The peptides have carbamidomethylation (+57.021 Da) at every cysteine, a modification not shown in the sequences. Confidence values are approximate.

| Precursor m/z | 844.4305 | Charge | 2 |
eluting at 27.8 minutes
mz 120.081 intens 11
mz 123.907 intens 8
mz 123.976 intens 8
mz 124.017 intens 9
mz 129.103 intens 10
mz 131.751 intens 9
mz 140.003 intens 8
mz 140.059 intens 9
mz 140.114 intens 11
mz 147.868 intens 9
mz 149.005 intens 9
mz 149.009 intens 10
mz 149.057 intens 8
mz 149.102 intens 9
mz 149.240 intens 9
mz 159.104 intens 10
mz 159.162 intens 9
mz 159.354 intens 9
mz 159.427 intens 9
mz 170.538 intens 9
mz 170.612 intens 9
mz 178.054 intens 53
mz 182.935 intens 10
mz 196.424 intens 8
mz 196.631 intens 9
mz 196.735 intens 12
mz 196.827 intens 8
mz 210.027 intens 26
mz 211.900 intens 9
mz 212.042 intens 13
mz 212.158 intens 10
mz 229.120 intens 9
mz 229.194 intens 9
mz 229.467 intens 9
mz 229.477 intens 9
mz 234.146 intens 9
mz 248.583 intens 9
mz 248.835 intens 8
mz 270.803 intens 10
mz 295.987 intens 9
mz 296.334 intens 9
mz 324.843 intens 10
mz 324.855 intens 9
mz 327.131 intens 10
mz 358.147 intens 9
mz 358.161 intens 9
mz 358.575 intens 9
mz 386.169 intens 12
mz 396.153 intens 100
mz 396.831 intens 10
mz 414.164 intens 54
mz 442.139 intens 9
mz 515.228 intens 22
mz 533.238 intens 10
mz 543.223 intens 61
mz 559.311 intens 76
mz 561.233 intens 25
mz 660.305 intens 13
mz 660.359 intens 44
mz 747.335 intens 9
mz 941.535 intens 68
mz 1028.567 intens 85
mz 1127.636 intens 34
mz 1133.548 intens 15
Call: [Gln->pyro-Glu]-QTNSFVSPAITPEVSK, probability 0.99
Molecular formula: C75H118N18O26
Intensity explained: 56%
Measured neutral mass: 1686.846 Da
Residues whose order the peaks leave open: Q1-N3, P8-I10, P12-V14, S15-K16
Ion assignments:
120.08	Imm-F
129.10	y1-H2O+
229.12	int EV
234.15	y2+
327.13	b3+
386.17	a4+
396.15	b4-H2O+
414.16	b4+
533.24	a5+
543.22	b5-H2O+
559.31	y5+
561.23	b5+
660.31	b6+
660.36	y6+
747.34	b7+
941.54	y9+
1028.57	y10+
1127.64	y11+

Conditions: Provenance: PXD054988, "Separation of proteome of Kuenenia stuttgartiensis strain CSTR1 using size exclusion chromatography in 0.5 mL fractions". Taxon: Candidatus Kuenenia stuttgartensis. Protein digestion was performed with trypsin. Tandem mass spectra were obtained on Orbitrap Fusion by means of HCD fragmentation.